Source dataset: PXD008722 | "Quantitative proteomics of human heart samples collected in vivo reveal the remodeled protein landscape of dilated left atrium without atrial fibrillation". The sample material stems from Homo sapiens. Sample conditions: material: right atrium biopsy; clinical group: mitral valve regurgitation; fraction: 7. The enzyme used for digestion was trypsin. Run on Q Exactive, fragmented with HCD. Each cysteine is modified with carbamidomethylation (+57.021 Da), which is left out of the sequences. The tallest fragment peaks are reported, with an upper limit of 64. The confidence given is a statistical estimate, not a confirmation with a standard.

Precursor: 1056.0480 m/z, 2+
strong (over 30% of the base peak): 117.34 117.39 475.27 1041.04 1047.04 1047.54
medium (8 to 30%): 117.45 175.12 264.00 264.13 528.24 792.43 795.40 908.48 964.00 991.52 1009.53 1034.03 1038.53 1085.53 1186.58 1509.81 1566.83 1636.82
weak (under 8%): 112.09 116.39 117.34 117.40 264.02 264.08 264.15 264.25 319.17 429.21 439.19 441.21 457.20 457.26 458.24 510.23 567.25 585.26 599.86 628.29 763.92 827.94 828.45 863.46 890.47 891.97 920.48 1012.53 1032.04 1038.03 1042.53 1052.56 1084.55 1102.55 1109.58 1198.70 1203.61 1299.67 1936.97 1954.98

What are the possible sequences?
1) SPSGGAAGPLLTPSQSLDGSRR - confident

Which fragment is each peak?
  112.09 Imm-R-NH3
  175.12 y1
  429.21 a6
  439.19 b6-H2O
  441.21 int PSGGAA
  457.20 b6
  457.26 y4-H2O
  458.24 y4-NH3
  475.27 y4
  510.23 b7-H2O
  528.24 b7
  567.25 b8-H2O
  585.26 b8
  628.29 int PSQSLD
  763.92 y14++
  792.43 y15++
  795.40 b10
  827.94 y16++
  828.45 y16++ isotope
  863.46 y17++
  890.47 b11-H2O
  891.97 y18++
  908.48 b11
  920.48 y19++
  964.00 y20++
  991.52 b12-H2O
  1009.53 b12
  1012.53 y21++
  1047.04 p-H2O++
  1047.54 p-NH3++
  1084.55 y10-H2O
  1085.53 y10-NH3
  1102.55 y10
  1186.58 y11-NH3
  1203.61 y11
  1299.67 y12-NH3
  1509.81 y14-NH3
  1566.83 y15-NH3
  1636.82 b18
  1936.97 b21

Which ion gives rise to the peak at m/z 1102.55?
The signal at m/z 1102.55 corresponds to y10, namely the last 10 residues (PSQSLDGSRR), charge 1+.

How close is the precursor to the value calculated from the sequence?
theoretical_mz=1056.0456; error=+2.3 ppm.

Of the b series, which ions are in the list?
b6, b7, b8, b10, b11, b12, b18 and b21.

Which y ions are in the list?
y1, y4, y10, y11, y14, y15, y16, y17, y18, y19, y20 and y21.